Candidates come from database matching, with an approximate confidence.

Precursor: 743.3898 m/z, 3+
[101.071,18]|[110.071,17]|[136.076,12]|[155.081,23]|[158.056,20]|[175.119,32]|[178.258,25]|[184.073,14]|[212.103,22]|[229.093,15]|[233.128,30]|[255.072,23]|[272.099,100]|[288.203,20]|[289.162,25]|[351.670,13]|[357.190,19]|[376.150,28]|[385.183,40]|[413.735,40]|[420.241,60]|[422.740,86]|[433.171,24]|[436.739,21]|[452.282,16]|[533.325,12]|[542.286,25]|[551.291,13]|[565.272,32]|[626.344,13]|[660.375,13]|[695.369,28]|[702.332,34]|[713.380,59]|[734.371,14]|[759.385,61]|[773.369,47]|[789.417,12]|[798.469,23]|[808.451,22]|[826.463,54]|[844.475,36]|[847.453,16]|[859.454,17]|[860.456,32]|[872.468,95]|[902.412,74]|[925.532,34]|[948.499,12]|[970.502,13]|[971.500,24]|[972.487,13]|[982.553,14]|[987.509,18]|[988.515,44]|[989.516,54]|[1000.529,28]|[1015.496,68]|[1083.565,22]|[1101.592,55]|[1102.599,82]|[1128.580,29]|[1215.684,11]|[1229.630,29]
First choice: (tmtpro)-DLNELQT(-h2o)LIEAHFENR (prob. 45%); or (tmtpro)-DLNE(-h2o)LQTLIEAHFENR (prob. 35%); or something unlisted (prob. 20%)
The peaks do not settle the modification site.
Neutral mass: 2227.148 Da
Peak labels, taking the likeliest candidate:
[101.071,18] imm(Q)|[110.071,17] imm(H)|[136.076,12] ?|[155.081,23] ?|[158.056,20] ?|[175.119,32] y1|[178.258,25] ?|[184.073,14] ?|[212.103,22] ?|[229.093,15] ?|[233.128,30] ?|[255.072,23] ?|[272.099,100] ?|[288.203,20] ?|[289.162,25] y2|[351.670,13] y5++|[357.190,19] ?|[376.150,28] ?|[385.183,40] ?|[413.735,40] ?|[420.241,60] b1|[422.740,86] ?|[433.171,24] ?|[436.739,21] ?|[452.282,16] ?|[533.325,12] b2|[542.286,25] ?|[551.291,13] ?|[565.272,32] y4|[626.344,13] ?|[660.375,13] ?|[695.369,28] ?|[702.332,34] y5|[713.380,59] ?|[734.371,14] ?|[759.385,61] b4-NH3|[773.369,47] y6|[789.417,12] ?|[798.469,23] ?|[808.451,22] ?|[826.463,54] ?|[844.475,36] ?|[847.453,16] ?|[859.454,17] ?|[860.456,32] ?|[872.468,95] b5-NH3|[902.412,74] y7|[925.532,34] ?|[948.499,12] ?|[970.502,13] b14++|[971.500,24] ?|[972.487,13] ?|[982.553,14] ?|[987.509,18] ?|[988.515,44] ?|[989.516,54] ?|[1000.529,28] b6-NH3|[1015.496,68] y8|[1083.565,22] b7-NH3|[1101.592,55] ?|[1102.599,82] ?|[1128.580,29] y9|[1215.684,11] ?|[1229.630,29] ?

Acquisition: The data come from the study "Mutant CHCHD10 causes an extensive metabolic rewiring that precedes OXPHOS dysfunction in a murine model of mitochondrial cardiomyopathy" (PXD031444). Sample from Mus musculus. Conditions of this sample: material: heart. Protease: trypsin. MS instrument: Orbitrap Fusion Lumos | fragmentation: HCD.